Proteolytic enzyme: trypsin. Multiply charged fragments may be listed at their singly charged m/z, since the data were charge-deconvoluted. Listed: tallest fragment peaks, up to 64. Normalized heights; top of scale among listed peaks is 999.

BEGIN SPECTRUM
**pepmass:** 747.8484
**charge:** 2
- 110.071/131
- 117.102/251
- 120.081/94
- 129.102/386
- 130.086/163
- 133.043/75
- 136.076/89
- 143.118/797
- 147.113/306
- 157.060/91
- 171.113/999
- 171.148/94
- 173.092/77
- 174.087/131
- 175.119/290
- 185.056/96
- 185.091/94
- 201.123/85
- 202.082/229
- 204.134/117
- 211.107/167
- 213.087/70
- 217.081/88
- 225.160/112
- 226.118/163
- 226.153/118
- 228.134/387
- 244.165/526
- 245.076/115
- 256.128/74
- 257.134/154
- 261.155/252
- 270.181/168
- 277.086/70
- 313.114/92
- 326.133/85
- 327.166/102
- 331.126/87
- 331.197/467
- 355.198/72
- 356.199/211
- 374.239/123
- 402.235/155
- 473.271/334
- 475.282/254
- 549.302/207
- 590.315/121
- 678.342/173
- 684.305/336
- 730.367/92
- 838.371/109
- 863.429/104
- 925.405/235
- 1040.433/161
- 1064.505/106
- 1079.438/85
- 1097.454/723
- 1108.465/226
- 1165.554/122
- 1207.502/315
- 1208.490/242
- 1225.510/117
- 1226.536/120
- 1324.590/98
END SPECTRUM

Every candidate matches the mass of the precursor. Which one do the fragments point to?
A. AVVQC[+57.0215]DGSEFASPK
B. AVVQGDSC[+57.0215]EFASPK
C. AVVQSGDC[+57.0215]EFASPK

B (AVVQGDSC[+57.0215]EFASPK). Matched b and y ions per candidate: 11 for A, 14 for B and 12 for C.

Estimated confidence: secure, 99%
Annotated peaks: 147.113 -> y1, 244.165 -> y2, 331.197 -> y3, 402.235 -> y4, 549.302 -> y5, 678.342 -> y6, 838.371 -> y7, 925.405 -> y8, 1040.433 -> y9, 1097.454 -> y10, 1225.510 -> y11, 1324.590 -> y12, 171.113 -> b2, 270.181 -> b3, 129.102 -> y1-H2O, 130.086 -> y1-NH3, 226.153 -> y2-H2O, 1079.438 -> y10-H2O, 1207.502 -> y11-H2O, 1208.490 -> y11-NH3, 143.118 -> a2, 185.091 -> int SP, 228.134 -> int VQ, 256.128 -> int ASP, 120.081 -> F immonium, 133.043 -> C(cam) immonium